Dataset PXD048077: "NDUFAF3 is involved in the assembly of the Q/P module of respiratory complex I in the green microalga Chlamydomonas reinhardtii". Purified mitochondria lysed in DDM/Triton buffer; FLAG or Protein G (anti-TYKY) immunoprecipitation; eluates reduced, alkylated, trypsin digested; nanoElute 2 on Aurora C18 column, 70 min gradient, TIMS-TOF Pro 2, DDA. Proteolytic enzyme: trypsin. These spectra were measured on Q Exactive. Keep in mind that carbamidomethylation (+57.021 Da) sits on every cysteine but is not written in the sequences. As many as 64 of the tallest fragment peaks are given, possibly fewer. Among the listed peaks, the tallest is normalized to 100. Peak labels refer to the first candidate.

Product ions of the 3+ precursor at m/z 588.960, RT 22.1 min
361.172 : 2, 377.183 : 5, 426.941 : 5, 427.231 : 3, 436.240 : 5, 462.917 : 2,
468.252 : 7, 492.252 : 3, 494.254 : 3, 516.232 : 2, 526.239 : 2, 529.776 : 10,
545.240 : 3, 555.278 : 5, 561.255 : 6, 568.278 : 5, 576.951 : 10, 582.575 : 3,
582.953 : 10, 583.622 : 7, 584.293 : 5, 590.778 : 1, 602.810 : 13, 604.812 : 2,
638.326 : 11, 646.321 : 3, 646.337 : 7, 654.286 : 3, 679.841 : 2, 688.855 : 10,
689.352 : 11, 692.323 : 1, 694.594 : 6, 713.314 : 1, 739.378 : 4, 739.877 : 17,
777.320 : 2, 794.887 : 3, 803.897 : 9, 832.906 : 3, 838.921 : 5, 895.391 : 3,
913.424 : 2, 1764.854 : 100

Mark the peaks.
1764.854: prec, 602.810: y11^2+, 689.352: y13^2+ 13C, 638.326: y12^2+, 688.855: y13^2+, 582.953: prec-H2O^3+, 803.897: y15^2+, 646.337: y6, 561.255: b6, 555.278: y16^3+, 436.240: y8^2+, 377.183: int(TAFG), 739.378: y14^2+, 492.252: y4, 794.887: y15-H2O^2+, 679.841: y13-H2O^2+

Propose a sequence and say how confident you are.
TGETTAFGEPKPGPYGR
Assignment confidence: high, 99%